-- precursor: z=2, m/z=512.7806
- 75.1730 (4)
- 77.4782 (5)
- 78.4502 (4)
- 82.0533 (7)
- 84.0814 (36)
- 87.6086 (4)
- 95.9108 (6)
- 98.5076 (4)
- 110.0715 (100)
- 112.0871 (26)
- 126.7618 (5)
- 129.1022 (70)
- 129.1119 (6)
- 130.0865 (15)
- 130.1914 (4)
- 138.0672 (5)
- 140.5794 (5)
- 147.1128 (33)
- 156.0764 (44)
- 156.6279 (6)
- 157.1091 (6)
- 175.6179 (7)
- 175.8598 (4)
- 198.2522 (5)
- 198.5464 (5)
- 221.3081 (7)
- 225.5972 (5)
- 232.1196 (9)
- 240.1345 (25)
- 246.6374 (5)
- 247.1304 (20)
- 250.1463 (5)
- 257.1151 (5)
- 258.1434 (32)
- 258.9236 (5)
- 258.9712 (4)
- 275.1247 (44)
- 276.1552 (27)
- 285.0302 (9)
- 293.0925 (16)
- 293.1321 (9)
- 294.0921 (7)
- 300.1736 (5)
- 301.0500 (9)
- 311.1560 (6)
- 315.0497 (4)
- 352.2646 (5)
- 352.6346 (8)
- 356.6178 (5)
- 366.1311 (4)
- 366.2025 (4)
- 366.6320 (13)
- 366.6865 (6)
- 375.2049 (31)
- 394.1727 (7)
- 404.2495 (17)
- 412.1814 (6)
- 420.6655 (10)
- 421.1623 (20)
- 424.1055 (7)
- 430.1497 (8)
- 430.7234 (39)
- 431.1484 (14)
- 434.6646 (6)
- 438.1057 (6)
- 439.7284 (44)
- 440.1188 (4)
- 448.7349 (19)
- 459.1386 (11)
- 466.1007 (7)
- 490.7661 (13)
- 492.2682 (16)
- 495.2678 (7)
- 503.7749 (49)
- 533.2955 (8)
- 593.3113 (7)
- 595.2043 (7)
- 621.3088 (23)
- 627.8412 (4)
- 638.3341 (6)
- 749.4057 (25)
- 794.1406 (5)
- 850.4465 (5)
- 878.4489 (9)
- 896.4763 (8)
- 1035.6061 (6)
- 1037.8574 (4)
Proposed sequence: RTPHEKEK
Match probability: 95%
Theoretical neutral mass: 1023.5461 Da; Intensity explained: 54%; Bonds covered: 4 of 7; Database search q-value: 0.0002; Species: Homo sapiens; Observed mass: 1023.547 Da; Order not fixed by the main ion series: R1-H4
What each peak is:
- K-NH3 immonium, 84.0814
- H immonium, 110.0715
- R-NH3 immonium, 112.0871
- y1-H2O, 129.1022
- a1, 129.1119
- y1-NH3, 130.0865
- y1, 147.1128
- b4++, 246.6374
- y2-H2O, 258.1434
- y2, 276.1552
- b5++, 311.1560
- b6-H2O++, 366.2025
- b6++, 375.2049
- y3, 404.2495
- b7-H2O++, 430.7234
- b7++, 439.7284
- b4, 492.2682
- precursor-H2O++, 503.7749
- y4, 533.2955
- a5, 593.3113
- b5, 621.3088
- b6, 749.4057
- y7-H2O, 850.4465
- b7, 878.4489

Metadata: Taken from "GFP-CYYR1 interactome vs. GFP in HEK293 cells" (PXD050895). The biological material was derived from Homo sapiens. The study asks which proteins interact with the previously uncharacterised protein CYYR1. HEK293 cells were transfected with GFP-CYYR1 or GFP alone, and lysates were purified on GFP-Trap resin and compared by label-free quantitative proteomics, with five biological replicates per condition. The proteins were cleaved with trypsin. For these measurements the instrument was Q Exactive HF-X and fragmentation was done by HCD.